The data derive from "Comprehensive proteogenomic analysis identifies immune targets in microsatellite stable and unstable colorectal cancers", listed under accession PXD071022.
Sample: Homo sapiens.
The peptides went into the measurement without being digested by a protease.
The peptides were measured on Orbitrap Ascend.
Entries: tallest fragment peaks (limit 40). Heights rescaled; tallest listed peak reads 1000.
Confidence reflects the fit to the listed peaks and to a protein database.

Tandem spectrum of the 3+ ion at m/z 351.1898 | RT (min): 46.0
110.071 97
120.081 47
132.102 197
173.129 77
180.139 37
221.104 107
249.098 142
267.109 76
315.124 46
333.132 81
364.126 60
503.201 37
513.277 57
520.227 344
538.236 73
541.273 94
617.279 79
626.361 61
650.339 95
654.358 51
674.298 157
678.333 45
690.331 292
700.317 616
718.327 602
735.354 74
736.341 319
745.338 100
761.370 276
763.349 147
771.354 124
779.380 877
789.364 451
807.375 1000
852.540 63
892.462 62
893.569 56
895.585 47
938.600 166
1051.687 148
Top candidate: EHDRPTALI
Confidence: very high
Close rivals: nothing close
Mods: none; Mass error: +1.7 ppm; Bond coverage: 5 of 8; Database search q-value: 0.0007; Residues whose order the peaks leave open: E1-H2, D3-R4, P5-T6
Labelled peaks: 132.102 y1 +I, 267.109 b2 +EH, 538.236 b4 +DR, 736.341 b6 +PT, 807.375 b7 +A, 249.098 b2-H2O, 364.126 b3-H2O, 520.227 b4-H2O, 617.279 b5-H2O, 718.327 b6-H2O, 789.364 b7-H2O, 779.380 a7, 110.071 immonium H